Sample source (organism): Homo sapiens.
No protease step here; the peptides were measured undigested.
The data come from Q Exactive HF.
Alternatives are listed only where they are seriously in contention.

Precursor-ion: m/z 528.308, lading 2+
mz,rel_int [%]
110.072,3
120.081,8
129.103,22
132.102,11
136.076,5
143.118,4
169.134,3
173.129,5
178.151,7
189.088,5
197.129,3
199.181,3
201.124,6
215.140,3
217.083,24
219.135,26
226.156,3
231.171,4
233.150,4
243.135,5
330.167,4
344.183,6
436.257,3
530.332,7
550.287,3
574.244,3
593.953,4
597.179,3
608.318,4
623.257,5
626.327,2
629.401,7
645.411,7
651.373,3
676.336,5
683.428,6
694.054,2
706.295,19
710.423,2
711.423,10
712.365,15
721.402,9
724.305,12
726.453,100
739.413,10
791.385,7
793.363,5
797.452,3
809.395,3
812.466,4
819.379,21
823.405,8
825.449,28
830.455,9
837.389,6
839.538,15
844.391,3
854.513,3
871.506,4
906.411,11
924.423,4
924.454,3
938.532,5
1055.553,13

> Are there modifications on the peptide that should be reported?
No.

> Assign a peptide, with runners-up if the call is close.
SELPVLERI 99%

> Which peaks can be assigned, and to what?
m/z 132.102: y1 +I
m/z 530.332: y4 +LER
m/z 629.401: y5 +V
m/z 726.453: y6 +P
m/z 839.538: y7 +L
m/z 217.083: b2 +SE
m/z 330.167: b3 +L
m/z 189.088: a2

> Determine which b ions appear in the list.
b2 and b3.